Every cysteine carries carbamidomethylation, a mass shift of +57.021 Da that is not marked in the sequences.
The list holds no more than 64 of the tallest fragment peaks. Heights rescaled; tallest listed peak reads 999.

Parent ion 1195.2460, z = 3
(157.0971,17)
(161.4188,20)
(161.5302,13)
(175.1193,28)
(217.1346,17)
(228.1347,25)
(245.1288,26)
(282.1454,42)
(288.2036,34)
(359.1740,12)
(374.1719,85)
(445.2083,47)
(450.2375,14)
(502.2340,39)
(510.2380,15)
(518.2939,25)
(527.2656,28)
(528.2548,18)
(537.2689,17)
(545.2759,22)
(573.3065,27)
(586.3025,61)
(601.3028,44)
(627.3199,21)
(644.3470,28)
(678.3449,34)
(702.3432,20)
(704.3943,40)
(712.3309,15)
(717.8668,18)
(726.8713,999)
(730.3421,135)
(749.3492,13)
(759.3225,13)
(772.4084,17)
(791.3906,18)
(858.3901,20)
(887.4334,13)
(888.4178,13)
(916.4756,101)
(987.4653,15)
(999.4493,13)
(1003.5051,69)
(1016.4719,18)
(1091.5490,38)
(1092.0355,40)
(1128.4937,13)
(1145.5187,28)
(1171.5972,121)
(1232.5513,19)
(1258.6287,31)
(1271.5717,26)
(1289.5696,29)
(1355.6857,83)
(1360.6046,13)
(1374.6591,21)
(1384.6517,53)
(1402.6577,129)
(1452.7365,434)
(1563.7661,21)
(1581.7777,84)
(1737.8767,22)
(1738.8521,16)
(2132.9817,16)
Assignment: QVMSVVQDEESGLPFEAGVEPPSPASPDSVTELR
Assignment confidence: 99%
Mods: none; Share of listed intensity explained: 88%; Bond coverage: 23 of 33; Protein's organism: Mus musculus; Measured neutral mass: 3582.716 Da; Order taken from the database: Q1-V2, S4-V5, P14-A17, G18-V19, P24-A25, P27-D28, S29-V30, T31-E32
Peaks accounted for: 726.8713 y14(2+) | 1452.7365 y14 | 1402.6577 b13 | 1171.5972 y11 | 916.4756 y8 | 374.1719 internal PFE | 1581.7777 y15 | 1355.6857 y13 | 1003.5051 y9 | 586.3025 y11(2+) | 1384.6517 b13-H2O | 445.2083 internal PFEA | 601.3028 internal PFEAGV | 282.1454 internal PPS | 704.3943 y6 | 502.2340 internal PFEAG | 1091.5490 y21(2+) | 678.3449 y13(2+) | 288.2036 y2 | 1258.6287 y12 | 1289.5696 b12 | 1145.5187 b10 | 527.2656 b5-H2O | 644.3470 b6 | 175.1193 y1 | 245.1288 internal PF | 228.1347 b2 | 518.2939 y4 | 545.2759 b5 | 1737.8767 y17 | 1563.7661 y15-H2O | 1374.6591 a13 | 627.3199 b6-NH3 | 1232.5513 b11 | 791.3906 y15(2+) | 717.8668 y14-H2O(2+) | 528.2548 b5-NH3 | 1016.4719 b9 | 157.0971 internal GV | 537.2689 internal PPSPAS | 772.4084 b7 | 217.1346 internal PF-CO | 450.2375 internal PPSPA | 887.4334 b8 | 1128.4937 b10-NH3 | 999.4493 b9-NH3 | 359.1740 b3

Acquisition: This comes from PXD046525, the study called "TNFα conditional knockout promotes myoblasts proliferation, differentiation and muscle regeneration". The sample was prepared from Mus musculus. Sample details: material: primary myoblasts; genotype: floxed control (Tnf flox); time: 2 days differentiation; extract: cytoplasmic protein fraction. Digestion protease: trypsin. The measurements used Orbitrap Exploris 480 as the mass spectrometer and HCD for fragmentation.